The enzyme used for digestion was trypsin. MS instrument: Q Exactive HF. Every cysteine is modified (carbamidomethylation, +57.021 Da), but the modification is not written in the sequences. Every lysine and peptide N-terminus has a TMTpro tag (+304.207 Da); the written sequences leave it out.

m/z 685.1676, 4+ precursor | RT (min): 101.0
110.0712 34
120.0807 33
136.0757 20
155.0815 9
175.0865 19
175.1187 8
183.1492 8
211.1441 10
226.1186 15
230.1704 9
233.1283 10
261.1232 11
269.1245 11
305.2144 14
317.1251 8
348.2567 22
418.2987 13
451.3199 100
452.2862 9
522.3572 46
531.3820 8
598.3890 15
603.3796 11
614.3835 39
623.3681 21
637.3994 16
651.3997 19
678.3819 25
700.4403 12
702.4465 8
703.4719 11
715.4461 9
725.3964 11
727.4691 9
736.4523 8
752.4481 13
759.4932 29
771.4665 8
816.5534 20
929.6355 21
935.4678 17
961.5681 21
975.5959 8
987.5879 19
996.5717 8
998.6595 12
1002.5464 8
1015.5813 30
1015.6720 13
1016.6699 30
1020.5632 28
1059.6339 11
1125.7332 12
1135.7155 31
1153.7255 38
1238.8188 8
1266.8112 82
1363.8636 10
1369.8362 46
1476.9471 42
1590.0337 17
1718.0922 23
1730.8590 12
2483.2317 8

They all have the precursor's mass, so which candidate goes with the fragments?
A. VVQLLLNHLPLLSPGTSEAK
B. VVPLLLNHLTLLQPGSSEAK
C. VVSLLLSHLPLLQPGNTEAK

The peptide is VVSLLLSHLPLLQPGNTEAK (C).

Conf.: 99%
Assigned peaks: 451.3199 is y1 | 522.3572 is y2 | 651.3997 is y3 | 752.4481 is y4 | 1020.5632 is y7 | 703.4719 is b4 | 816.5534 is b5 | 929.6355 is b6 | 1016.6699 is b7 | 1153.7255 is b8 | 1266.8112 is b9 | 1363.8636 is b10 | 1476.9471 is b11 | 1590.0337 is b12 | 1718.0922 is b13 | 1002.5464 is y7-H2O | 998.6595 is b7-H2O | 1135.7155 is b8-H2O | 1125.7332 is a8 | 1238.8188 is a9 | 155.0815 is internal PG | 183.1492 is internal LP-CO | 211.1441 is internal LP | 226.1186 is internal QP | 269.1245 is internal PGN | 452.2862 is internal PLLQ | 110.0712 is immonium H | 305.2144 is tag ion